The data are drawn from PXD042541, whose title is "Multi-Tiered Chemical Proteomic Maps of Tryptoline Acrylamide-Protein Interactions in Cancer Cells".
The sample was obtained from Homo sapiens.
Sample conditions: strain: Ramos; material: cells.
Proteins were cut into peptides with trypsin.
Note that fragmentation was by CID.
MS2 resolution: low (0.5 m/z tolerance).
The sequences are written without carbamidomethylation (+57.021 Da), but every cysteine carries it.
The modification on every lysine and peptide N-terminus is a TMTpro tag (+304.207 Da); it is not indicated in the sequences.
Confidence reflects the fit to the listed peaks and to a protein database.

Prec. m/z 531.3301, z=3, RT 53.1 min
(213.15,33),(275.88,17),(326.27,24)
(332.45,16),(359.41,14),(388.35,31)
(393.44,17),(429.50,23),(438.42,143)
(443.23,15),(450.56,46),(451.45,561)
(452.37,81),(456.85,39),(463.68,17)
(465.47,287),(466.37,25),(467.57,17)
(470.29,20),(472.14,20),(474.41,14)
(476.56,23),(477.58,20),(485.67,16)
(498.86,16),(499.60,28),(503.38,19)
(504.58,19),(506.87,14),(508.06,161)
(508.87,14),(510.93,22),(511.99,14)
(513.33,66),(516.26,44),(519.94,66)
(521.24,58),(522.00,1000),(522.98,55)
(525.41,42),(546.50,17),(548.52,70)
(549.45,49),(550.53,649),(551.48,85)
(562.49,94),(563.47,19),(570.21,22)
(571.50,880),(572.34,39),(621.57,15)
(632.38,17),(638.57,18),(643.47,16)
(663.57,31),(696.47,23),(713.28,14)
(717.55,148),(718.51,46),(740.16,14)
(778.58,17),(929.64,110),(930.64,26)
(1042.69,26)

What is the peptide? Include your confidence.
LANNPDIVK [probable]

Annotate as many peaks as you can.
y5^2+ 438.42
y1 451.45
y1 isotope 452.37
b6^2+ 465.47
b7^2+ 522.00
y2 550.53
y2 isotope 551.48
b8-H2O^2+ 562.49
b8^2+ 571.50
y3 663.57
b4 717.55
b4 isotope 718.51
b6 929.64
b6 isotope 930.64
b7 1042.69

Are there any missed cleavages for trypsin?
Missed cleavages: none.